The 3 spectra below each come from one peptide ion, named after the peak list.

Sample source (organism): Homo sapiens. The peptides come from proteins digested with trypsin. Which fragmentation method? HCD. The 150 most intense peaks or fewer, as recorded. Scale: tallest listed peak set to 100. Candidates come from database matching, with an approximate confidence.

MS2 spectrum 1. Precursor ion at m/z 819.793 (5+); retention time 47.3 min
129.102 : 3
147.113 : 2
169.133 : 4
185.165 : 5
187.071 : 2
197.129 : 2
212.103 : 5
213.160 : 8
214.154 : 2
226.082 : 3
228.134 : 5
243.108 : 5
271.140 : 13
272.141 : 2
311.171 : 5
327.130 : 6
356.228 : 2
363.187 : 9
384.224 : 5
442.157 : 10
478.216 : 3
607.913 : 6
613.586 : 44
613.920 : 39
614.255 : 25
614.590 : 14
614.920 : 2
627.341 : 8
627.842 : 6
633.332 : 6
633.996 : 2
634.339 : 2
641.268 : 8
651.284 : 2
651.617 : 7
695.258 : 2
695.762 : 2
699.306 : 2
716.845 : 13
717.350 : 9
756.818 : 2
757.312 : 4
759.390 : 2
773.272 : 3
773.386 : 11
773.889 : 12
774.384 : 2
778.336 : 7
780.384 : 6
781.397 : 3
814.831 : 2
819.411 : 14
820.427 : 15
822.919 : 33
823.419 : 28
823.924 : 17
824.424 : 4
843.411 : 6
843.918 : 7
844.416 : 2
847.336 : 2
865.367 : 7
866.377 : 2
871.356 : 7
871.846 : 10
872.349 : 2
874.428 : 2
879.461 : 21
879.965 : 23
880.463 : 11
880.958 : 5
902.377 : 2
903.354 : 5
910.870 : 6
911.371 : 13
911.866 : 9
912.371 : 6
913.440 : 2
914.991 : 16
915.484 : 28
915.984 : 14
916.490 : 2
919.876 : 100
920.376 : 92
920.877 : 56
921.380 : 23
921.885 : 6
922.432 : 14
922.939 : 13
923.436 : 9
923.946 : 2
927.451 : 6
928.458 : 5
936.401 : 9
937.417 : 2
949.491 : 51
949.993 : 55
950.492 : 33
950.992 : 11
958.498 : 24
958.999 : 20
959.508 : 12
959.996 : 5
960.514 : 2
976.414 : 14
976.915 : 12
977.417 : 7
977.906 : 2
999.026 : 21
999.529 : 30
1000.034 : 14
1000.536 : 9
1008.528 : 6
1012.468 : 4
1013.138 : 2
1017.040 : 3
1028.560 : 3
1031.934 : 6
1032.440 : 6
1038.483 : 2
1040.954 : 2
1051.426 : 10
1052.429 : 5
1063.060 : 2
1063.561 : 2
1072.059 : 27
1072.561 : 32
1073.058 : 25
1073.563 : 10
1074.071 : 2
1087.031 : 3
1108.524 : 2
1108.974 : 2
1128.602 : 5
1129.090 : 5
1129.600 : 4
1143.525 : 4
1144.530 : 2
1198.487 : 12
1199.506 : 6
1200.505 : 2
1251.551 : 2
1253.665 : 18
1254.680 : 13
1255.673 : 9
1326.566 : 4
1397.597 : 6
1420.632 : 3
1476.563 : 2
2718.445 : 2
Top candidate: LVLGTHTSDEQNHLVIASVQLPNDDAQFDASHYDSEK at M+1, 90%
Formula: C176H269N49O64
Matched intensity: 79%
Species: Homo sapiens
Order not shown by the fragments: L1-V2, L3-H13, V19-Q20, N23-D24, S35-E36
Marked peaks:
y16++: 919.876
y16++ isotope: 920.376
y16++ 2nd isotope: 920.877
b18-H2O++ isotope: 949.993
b18-H2O++: 949.491
y16+++: 613.586
y16+++ isotope: 613.920
b18-H2O++ 2nd isotope: 950.492
b15++: 822.919
b20++ isotope: 1072.561
b19-NH3++: 999.529
b15++ isotope: 823.419
b17++ isotope: 915.484
b20++: 1072.059
y16+++ 2nd isotope: 614.255
b20++ 2nd isotope: 1073.058
b18++: 958.498
b16++ isotope: 879.965
y16++ 3rd isotope: 921.380
b16++: 879.461
b19-H2O++: 999.026
b18++ isotope: 958.999
b15++ 2nd isotope: 823.924
b17++: 914.991
b19-NH3++ isotope: 1000.034
b17++ 2nd isotope: 915.984
y17++: 976.414
y16+++ 3rd isotope: 614.590
y16-NH3++: 911.371
b13++: 716.845
b18++ 2nd isotope: 959.508
y10: 1198.487
b14++ isotope: 773.889
y17++ isotope: 976.915
b14++: 773.386
b16++ 2nd isotope: 880.463
b18-H2O++ 3rd isotope: 950.992
b20++ 3rd isotope: 1073.563
y9: 1051.426
internal-PNDD: 442.157
b13++ isotope: 717.350
y16-NH3++ isotope: 911.866
y3: 363.187
b19-NH3++ 2nd isotope: 1000.536
y8: 936.401
y5: 641.268
b2: 213.160
y7: 865.367
y17++ 2nd isotope: 977.417
y15++: 871.356
y6: 778.336
y17+++ isotope: 651.617
y12: 1397.597
y18-NH3++: 1031.934
y16-NH3++ 2nd isotope: 912.371
internal-PND: 327.130
y18-NH3++ isotope: 1032.440
y16-H2O++: 910.870
internal-PN: 212.103
internal-VQ: 228.134
internal-QN: 243.108
b21++: 1128.602
b16++ 3rd isotope: 880.958
a2: 185.165
y9 isotope: 1052.429
b15++ 3rd isotope: 824.424
y11: 1326.566
y13++ isotope: 757.312
y4: 478.216
y1-H2O: 129.102
b14++ 2nd isotope: 774.384
b20-H2O++: 1063.060
y13++: 756.818
b20-H2O++ isotope: 1063.561
y7 isotope: 866.377
b17++ 3rd isotope: 916.490
y17+++: 651.284
y1: 147.113
y12++: 699.306
internal-DA: 187.071

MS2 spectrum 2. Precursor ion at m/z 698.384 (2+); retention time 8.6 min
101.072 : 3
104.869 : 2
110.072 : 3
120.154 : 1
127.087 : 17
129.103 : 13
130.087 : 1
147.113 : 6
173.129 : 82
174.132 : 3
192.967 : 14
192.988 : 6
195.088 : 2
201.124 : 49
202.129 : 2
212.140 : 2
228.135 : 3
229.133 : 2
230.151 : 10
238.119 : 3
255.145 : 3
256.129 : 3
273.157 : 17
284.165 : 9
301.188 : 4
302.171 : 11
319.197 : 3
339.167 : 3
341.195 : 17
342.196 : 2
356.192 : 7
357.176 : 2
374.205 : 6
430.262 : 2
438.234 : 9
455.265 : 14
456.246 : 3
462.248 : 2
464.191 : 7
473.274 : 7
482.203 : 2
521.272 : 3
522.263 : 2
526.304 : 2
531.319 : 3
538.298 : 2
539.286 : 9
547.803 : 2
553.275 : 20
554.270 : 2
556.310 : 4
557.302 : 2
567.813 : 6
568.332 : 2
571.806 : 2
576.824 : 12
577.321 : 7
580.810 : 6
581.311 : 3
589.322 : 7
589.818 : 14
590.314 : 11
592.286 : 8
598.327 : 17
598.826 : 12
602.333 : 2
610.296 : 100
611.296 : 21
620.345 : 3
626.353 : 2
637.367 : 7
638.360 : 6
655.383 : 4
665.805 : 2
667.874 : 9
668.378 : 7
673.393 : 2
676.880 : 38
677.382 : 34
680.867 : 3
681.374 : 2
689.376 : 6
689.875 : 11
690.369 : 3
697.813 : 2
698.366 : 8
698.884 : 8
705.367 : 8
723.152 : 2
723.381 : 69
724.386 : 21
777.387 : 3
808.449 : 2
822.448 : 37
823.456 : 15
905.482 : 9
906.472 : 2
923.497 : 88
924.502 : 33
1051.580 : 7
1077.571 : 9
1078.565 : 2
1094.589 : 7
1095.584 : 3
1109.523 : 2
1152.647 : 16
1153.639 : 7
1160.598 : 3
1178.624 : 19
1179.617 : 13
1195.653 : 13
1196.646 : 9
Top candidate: TVTK[Carbamyl]TVIGPDGHK, 99%
Formula: C60H102N18O20
Matched intensity: 72%
Species: Homo sapiens
Order not shown by the fragments: T1-V2, P9-D10, G11-H12
Marked peaks:
y6: 610.296
y9: 923.497
a2: 173.129
y7: 723.381
b2: 201.124
y8: 822.448
y9 isotope: 924.502
y6 isotope: 611.296
y7 isotope: 724.386
y5: 553.275
y11-NH3: 1178.624
y3: 341.195
internal-TK[Carbamyl]: 273.157
y11++: 598.327
y8 isotope: 823.456
y11-NH3++: 589.818
b4-H2O: 455.265
y11: 1195.653
y1-H2O: 129.103
y11-NH3 isotope: 1179.617
y11++ isotope: 598.826
b3: 302.171
p-NH3++: 689.875
y11-NH3++ isotope: 590.314
y11 isotope: 1196.646
b3-H2O: 284.165
y10-NH3: 1077.571
y9-H2O: 905.482
y10-NH3++: 539.286
y6-H2O: 592.286
y7-H2O: 705.367
internal-TK[Carbamyl]T-H2O: 356.192
y11-H2O++: 589.322
b4: 473.274
y1: 147.113
internal-TK[Carbamyl]T: 374.205
p-H2O++: 689.376
b6-H2O: 655.383
b5-H2O: 556.310
internal-TK[Carbamyl]-H2O: 255.145
immonium H: 110.072
a2 isotope: 174.132
b4-NH3: 456.246
y10-NH3 isotope: 1078.565
y9-NH3: 906.472
internal-GH: 195.088
b6: 673.393
y9++: 462.248
y10++: 547.803
b2 isotope: 202.129
y3 isotope: 342.196
y1-NH3: 130.087

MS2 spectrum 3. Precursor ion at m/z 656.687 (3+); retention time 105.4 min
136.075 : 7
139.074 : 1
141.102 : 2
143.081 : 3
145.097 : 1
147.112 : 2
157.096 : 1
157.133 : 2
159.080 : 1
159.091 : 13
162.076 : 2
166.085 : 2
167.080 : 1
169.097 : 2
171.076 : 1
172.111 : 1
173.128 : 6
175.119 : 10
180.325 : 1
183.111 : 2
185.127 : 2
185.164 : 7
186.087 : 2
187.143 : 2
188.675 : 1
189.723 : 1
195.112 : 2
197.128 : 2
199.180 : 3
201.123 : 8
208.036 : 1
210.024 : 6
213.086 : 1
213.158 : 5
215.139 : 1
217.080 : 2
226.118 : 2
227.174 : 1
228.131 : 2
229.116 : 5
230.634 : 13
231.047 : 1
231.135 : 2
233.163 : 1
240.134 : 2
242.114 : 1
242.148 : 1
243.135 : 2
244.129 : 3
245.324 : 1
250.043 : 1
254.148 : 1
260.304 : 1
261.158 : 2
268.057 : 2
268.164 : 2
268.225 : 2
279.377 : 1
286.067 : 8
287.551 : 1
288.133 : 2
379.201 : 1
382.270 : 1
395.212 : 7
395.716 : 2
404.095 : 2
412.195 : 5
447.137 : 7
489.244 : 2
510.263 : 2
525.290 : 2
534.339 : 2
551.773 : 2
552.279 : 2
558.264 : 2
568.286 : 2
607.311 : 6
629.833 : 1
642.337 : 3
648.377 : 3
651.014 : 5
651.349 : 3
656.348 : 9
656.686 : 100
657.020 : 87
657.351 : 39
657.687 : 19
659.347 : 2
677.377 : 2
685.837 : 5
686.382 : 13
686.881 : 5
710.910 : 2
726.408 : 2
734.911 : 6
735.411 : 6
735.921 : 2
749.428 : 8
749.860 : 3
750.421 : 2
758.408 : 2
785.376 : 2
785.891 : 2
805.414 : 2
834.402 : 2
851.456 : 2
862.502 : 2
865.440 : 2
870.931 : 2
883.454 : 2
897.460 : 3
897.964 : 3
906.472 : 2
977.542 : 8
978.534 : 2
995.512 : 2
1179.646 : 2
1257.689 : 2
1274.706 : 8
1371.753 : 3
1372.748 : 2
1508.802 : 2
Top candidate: [Acetyl]-VTWAPPPSIDLTNFLVR, 99%
Formula: C93H142N22O25
Matched intensity: 59%
Species: Homo sapiens
Order not shown by the fragments: V1-T2, W3-A4, P7-I9, F14-V16
Marked peaks:
p+++: 656.686
p+++ isotope: 657.020
p+++ 2nd isotope: 657.351
p+++ 3rd isotope: 657.687
y12++: 686.382
immonium W: 159.091
y1: 175.119
y6: 749.428
y11: 1274.706
y8: 977.542
y13++: 734.911
internal-PPPSID: 607.311
y13++ isotope: 735.411
y12++ isotope: 686.881
p-NH3+++: 651.014
y12: 1371.753
y5: 648.377
p-NH3+++ isotope: 651.349
y7: 862.502
y13-NH3++: 726.408
y12-H2O++: 677.377
y11-NH3: 1257.689
b2: 243.135
y4: 534.339
y12 isotope: 1372.748
a2: 215.139